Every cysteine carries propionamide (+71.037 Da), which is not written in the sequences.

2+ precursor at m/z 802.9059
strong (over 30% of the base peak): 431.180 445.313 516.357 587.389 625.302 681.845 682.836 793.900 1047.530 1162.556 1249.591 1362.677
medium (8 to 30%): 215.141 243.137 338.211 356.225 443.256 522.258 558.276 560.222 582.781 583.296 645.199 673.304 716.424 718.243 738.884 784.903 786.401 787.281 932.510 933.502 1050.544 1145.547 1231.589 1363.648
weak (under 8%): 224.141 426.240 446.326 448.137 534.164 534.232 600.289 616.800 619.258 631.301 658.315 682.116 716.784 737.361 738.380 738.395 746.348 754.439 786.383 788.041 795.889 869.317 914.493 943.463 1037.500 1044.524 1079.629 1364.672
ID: ELLSN[Deamidated]DESEAAGLKK (near certain, 99%)
Modified residues: deamidation on N5
Formula: C67H113N17O28
Precursor error: +2.0 ppm
Explained intensity: 71%
Taxon: Homo sapiens
Observed mass: 1603.797 Da
Order taken from the database: E7-S8, G12-K15
Assigned peaks: y4 (445.313) | y5 (516.357) | y6 (587.389) | y7 (716.424) | y9 (932.510) | y10 (1047.530) | y11 (1162.556) | y12 (1249.591) | y12++ (625.302) | y13 (1362.677) | y13++ (681.845) | y14++ (738.380) | b2 (243.137) | b3 (356.225) | b4 (443.256) | b5 (558.276) | b6 (673.304) | y9-H2O (914.493) | y11-NH3 (1145.547) | y12-H2O (1231.589) | b3-H2O (338.211) | a2 (215.141) | p-H2O++ (793.900) | internal-LSN[Deamidated]D (431.180) | y14++ M+1 (738.884)

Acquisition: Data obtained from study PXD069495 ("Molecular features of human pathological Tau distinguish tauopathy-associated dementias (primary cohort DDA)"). Source species: Homo sapiens. Sample details: material: cerebral cortex; clinical group: chronic traumatic encephalopathy; extract: sarkosyl-insoluble fraction. Digested with trypsin. The mass spectrometer used for acquisition was timsTOF Pro.